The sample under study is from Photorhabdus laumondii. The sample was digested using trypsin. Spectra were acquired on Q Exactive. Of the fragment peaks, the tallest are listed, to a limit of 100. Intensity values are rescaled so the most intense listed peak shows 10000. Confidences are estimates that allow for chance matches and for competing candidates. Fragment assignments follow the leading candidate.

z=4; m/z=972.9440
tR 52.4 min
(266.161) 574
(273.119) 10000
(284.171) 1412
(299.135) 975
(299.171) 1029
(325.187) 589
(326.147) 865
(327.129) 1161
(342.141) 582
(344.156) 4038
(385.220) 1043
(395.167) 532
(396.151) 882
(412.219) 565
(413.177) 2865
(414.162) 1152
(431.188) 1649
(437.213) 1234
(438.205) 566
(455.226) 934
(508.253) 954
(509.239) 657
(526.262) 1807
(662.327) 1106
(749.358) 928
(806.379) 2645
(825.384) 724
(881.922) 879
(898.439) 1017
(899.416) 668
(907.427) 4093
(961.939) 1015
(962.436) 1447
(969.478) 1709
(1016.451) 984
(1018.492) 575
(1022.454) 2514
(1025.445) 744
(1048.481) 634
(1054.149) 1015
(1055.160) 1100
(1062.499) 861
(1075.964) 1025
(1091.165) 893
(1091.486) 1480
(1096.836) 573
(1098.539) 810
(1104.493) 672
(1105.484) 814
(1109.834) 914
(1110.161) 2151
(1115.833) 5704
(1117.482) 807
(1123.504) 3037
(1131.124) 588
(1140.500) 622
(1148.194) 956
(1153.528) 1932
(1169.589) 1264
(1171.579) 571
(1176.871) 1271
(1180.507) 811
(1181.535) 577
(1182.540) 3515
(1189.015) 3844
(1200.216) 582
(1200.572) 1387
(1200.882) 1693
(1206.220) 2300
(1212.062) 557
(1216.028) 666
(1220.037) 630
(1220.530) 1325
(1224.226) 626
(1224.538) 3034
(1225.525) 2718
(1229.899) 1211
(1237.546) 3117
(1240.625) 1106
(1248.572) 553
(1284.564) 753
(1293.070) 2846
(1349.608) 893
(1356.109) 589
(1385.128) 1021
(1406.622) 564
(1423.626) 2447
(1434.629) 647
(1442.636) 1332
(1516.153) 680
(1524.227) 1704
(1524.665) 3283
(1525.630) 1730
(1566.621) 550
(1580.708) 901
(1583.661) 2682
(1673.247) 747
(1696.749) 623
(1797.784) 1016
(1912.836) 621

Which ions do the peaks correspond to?
284.171: y2 +HK, 385.220: y3 +T, 662.327: y6 +GGY, 749.358: y7 +S, 806.379: y8 +G, 907.427: y9 +T, 1022.454: y10 +D, 1123.504: y11 +T, 1237.546: y12 +N, 1423.626: y13 +W, 1583.661: y14 +C[+57.0215], 1696.749: y15 +L, 1797.784: y16 +T, 1912.836: y17 +D, 1025.445: y18++ +H, 1075.964: y19++ +T, 1140.500: y20++ +E, 1189.015: y21++ +P, 1224.538: y22++ +A, 1293.070: y23++ +H, 1349.608: y24++ +L, 1385.128: y25++ +A, 1442.636: y26++ +D, 1016.451: y27+++ +Y, 1580.708: y28++ +L, 1054.149: y28+++, 1096.836: y29+++ +Q, 1673.247: y30++ +G, 1115.833: y30+++, 1182.540: y32+++ +SI, 1206.220: y33+++ +A, 1229.899: y34+++ +A, 273.119: b3 +NSA, 344.156: b4 +A, 431.188: b5 +S, 266.161: y2-H2O, 1105.484: y11-H2O, 1220.530: y12-NH3, 1566.621: y14-NH3, 1180.507: y21-NH3++, 1216.028: y22-NH3++, 1284.564: y23-NH3++, 326.147: b4-H2O, 327.129: b4-NH3, 414.162: b5-NH3, 526.262: b6-H2O, 299.171: internal IGQ, 437.213: internal DALH

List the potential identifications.
#1 NSAASIGQLYDALHAPETHDTLC[+57.0215]WNTDTGSGGYTHK (0.99)